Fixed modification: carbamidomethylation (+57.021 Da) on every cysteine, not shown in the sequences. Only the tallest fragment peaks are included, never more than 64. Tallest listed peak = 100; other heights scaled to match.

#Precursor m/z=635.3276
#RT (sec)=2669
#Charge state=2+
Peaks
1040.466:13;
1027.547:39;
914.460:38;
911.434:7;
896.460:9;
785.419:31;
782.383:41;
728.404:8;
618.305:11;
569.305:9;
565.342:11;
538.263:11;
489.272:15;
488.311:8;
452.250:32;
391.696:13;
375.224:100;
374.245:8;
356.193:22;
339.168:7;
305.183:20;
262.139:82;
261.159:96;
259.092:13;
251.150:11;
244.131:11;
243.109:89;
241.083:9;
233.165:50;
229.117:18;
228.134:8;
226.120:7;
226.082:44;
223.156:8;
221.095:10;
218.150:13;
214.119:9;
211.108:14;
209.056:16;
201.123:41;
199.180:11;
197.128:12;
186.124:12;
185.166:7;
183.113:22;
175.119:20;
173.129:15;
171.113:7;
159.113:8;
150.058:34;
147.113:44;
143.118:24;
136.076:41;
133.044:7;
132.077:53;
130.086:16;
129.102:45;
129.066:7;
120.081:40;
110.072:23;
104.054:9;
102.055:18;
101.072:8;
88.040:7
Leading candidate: NQLEGYIFSAK
ID confidence: 0.99
Molecular formula: C58H88N14O18 | Monoisotopic mass: 1268.6401 Da | Intensity explained: 40% | Backbone bonds with an ion: 8 of 10 | Species: Psylliodes chrysocephalus | Precursor neutral mass: 1268.641 Da | Order taken from the database: N1-Q2, Y6-I7
Interpreted peaks: 147.113 y1; 218.150 y2; 305.183 y3; 452.250 y4; 728.404 y6; 785.419 y7; 914.460 y8; 1027.547 y9; 243.109 b2; 356.193 b3; 129.102 y1-H2O; 130.086 y1-NH3; 201.123 y2-NH3; 569.305 y10-H2O^2; 226.082 b2-NH3; 339.168 b3-NH3; 101.072 Imm-Q; 102.055 Imm-E; 120.081 Imm-F; 136.076 Imm-Y

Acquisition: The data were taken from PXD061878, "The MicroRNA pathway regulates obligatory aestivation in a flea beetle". Sampled organism(s): Psylliodes chrysocephalus. The sample: material: whole body, adult females (pool of 4). The sample was digested using trypsin. Precursors were fragmented using HCD; instrument: Q Exactive.